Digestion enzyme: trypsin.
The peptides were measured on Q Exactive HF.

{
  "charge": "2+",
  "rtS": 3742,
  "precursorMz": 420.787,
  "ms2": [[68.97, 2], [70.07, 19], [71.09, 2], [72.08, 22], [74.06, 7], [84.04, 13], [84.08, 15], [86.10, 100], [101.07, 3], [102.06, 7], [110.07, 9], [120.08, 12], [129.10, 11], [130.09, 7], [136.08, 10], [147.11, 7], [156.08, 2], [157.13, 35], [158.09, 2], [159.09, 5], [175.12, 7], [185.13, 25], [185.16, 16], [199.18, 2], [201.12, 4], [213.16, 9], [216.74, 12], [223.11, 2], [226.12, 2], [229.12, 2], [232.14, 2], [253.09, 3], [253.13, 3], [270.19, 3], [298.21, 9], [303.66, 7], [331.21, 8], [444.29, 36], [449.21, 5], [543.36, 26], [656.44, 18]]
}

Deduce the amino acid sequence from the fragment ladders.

Neutral mass 839.559 Da (precursor m/z 420.787, 2+).

y ions, from the C-terminus, starting at water plus a proton (19.018):
y1 175.12: +156.10 = R
y2 232.14: +57.02 = G
y3 331.21: +99.07 = V
y4 444.29: +113.08 = L/I
y5 543.36: +99.07 = V
y6 656.44: +113.08 = L/I
The gap from the last y ion to the whole peptide (MH+) is 184.13, which corresponds to a gap (could be A + L/I, in either order)

The b ladder begins at 1.007 (a proton) and is read from the N-terminus:
b2 185.13: +184.12 = a gap (could be A + L/I, in either order)
b3 298.21: +113.08 = L/I

So far the sequence reads <gap 184.12>LVLVGR, with masses in place of the unread parts. L stands for leucine or isoleucine, which have the same mass.

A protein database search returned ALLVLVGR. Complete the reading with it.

AL accounts for the 184.12 gap (calc. 184.121).
The whole peptide comes to 839.559 Da, against 839.559 measured.

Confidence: firm, 99%
Fragment ions: [(86.10, "Imm-L/I"), (444.29, "y4"), (157.13, "a2"), (543.36, "y5"), (185.13, "b2"), (72.08, "Imm-V"), (656.44, "y6"), (185.16, "int(LV-CO)"), (213.16, "int(LV)"), (298.21, "b3"), (331.21, "y3"), (175.12, "y1"), (232.14, "y2"), (158.09, "y1-NH3")]